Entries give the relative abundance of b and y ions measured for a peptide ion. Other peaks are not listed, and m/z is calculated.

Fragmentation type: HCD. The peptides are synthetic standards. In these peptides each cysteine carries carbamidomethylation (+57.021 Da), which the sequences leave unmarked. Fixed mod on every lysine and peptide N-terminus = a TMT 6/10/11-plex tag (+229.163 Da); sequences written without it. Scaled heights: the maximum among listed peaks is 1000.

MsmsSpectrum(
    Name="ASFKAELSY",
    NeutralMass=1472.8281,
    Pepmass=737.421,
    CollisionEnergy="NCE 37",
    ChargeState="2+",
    Mz=np.array([182.081,269.113,301.207,388.239,446.786,482.305,535.308,546.826,603.368,646.884,892.566,939.535,963.603,1086.603,1092.645,1173.635]),
    int=np.array([30,50,150,120,110,140,100,1000,370,260,30,100,20,50,50,110]),
    ion=["y1","y2","b1","b2","b4++","b5++","b3","b6++","b7++","b8++","b4","y6","b5","y7","b6","y8"]
)

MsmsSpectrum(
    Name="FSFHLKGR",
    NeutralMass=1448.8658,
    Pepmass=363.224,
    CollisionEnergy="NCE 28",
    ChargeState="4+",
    Mz=np.array([175.119,232.140,280.519,295.203,329.541,351.745,374.703,377.239,420.274,464.271,493.809,537.325,589.398,611.339,702.482,748.398]),
    int=np.array([160,60,210,280,30,1000,40,30,400,260,110,10,10,60,10,20]),
    ion=["y1","y2","y5+++","y3++","y6+++","y4++","b4++","b1","y5++","b2","y6++","y7++","y3","b3","y4","b4"]
)

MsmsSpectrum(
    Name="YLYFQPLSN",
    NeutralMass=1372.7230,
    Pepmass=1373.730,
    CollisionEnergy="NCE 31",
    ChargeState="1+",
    Mz=np.array([220.093,393.234,430.230,506.318,669.381,816.449,944.508,1041.561,1154.645,1241.677]),
    int=np.array([30,290,130,460,720,690,1000,40,100,60]),
    ion=["y2","b1","y4","b2","b3","b4","b5","b6","b7","b8"]
)

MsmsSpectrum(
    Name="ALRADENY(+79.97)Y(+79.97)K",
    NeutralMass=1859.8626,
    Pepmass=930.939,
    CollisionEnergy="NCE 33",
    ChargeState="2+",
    Mz=np.array([301.207,376.276,414.291,570.393,619.305,641.430,724.297,743.304,756.457,780.839,862.335,885.499,976.378,999.542,1105.421,1220.448,1242.572,1291.485]),
    int=np.array([100,290,100,230,50,150,40,30,1000,100,50,180,130,50,300,40,40,80]),
    ion=["b1","y1","b2","b3","y2","b4","y8++","b9++","b5","y9++","y3","b6","y4","b7","y5","y6","b8","y7"]
)

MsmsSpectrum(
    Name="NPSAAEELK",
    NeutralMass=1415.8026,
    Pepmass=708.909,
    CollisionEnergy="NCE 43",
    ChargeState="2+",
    Mz=np.array([344.213,376.276,441.266,489.360,528.298,599.335,618.402,670.372,747.445,799.415,818.482,889.519,928.457,976.551,1041.541,1073.604]),
    int=np.array([1000,510,90,310,180,170,180,120,120,140,120,90,120,40,20,180]),
    ion=["b1","y1","b2","y2","b3","b4","y3","b5","y4","b6","y5","y6","b7","y7","b8","y8"]
)

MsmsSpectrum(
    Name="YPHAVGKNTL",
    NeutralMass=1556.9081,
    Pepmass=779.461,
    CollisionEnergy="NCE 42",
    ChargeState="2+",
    Mz=np.array([393.234,490.286,534.822,583.348,627.345,663.390,698.382,704.450,713.914,761.472,797.451,854.472,860.540,931.577,1068.636,1165.689]),
    int=np.array([1000,90,70,60,240,50,220,130,30,500,90,40,450,390,130,310]),
    ion=["b1","b2","y8++","y9++","b3","b8++","b4","y4","b9++","y5","b5","b6","y6","y7","y8","y9"]
)

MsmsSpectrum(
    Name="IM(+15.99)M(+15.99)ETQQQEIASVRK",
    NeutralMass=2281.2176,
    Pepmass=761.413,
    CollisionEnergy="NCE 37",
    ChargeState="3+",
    Mz=np.array([316.226,343.254,359.742,376.276,395.261,451.803,490.290,516.324,532.377,580.353,631.445,644.383,708.412,758.936,766.368,789.514,823.457,902.598,1159.700,1287.758,1415.817,1516.865]),
    int=np.array([86,1000,129,843,86,943,243,100,129,214,114,286,771,700,157,529,514,329,314,200,86,129]),
    ion=["y3++","b1","y4++","y1","y5++","y6++","b2","y7++","y2","y8++","y3","y9++","y10++","y11++","b4","y5","y12++","y6","y8","y9","y10","y11"]
)

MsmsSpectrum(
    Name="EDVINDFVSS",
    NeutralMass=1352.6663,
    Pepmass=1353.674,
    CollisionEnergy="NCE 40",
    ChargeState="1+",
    Mz=np.array([359.213,474.240,573.308,686.392,800.435,915.462]),
    int=np.array([120,1000,180,40,30,100]),
    ion=["b1","b2","b3","b4","b5","b6"]
)

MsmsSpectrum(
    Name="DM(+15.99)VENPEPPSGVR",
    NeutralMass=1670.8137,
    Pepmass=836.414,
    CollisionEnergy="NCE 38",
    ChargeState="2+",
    Mz=np.array([175.119,274.187,331.209,345.197,418.241,492.233,515.294,591.301,612.346,720.344,741.389,834.386,838.442,952.485,1060.482,1081.527,1180.596]),
    int=np.array([170,10,40,300,20,60,40,30,1000,50,20,90,170,110,60,60,40]),
    ion=["y1","y2","y3","b1","y4","b2","y5","b3","y6","b4","y7","b5","y8","y9","b7","y10","y11"]
)

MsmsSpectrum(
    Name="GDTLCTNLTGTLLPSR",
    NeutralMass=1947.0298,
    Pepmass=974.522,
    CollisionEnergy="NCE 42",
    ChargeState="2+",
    Mz=np.array([175.119,262.151,287.192,359.204,402.219,472.288,503.266,585.372,616.350,686.420,743.441,776.381,831.430,877.429,957.573,991.472,1071.616,1104.556,1172.663,1205.603,1262.625,1332.694,1445.778,1546.826]),
    int=np.array([440,50,180,360,1000,130,590,80,580,30,80,300,20,150,40,410,40,60,40,40,30,40,20,40]),
    ion=["y1","y2","b1","y3","b2","y4","b3","y5","b4","y6","y7","b5","y15++","b6","y9","b7","y10","b8","y11","b9","b10","y12","y13","y14"]
)